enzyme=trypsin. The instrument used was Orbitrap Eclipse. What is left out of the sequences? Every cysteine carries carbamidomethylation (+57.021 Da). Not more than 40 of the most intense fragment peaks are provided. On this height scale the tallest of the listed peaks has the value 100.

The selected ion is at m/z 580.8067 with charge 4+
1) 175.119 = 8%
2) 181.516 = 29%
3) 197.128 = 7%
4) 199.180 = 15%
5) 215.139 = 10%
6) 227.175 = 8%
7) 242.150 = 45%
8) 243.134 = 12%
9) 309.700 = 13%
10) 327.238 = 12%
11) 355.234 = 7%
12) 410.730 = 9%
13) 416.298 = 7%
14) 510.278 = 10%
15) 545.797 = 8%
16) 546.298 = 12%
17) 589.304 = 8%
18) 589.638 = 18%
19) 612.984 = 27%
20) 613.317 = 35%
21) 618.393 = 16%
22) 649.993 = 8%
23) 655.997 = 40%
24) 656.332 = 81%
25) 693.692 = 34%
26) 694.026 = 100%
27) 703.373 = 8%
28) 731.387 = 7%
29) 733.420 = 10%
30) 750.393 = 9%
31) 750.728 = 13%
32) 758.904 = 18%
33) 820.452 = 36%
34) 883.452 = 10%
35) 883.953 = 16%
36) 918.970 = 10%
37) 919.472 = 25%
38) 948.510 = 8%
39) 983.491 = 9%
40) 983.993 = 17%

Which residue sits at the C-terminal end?
Arginine (R).

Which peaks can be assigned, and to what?
mz,ion
175.119,y1
416.298,y3
618.393,y5
309.700,y5^2+
733.420,y6
820.452,y7
410.730,y7^2+
948.510,y8
510.278,y9^2+
545.797,y10^2+
883.452,y15^2+
589.304,y15^3+
918.970,y16^2+
612.984,y16^3+
983.491,y17^2+
655.997,y17^3+
693.692,y18^3+
731.387,y19^3+
750.393,y20^3+
242.150,b3
355.234,b4
327.238,a4
197.128,int TL-H2O
199.180,int LL-CO
215.139,int TL
227.175,int LL
243.134,int LE
613.317,y16^3+ M+1
656.332,y17^3+ M+1
750.728,y20^3+ M+1
883.953,y15^2+ M+1
983.993,y17^2+ M+1

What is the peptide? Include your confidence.
AGLLEAFDRWAAAQSDTTLKR
Confidence: 99%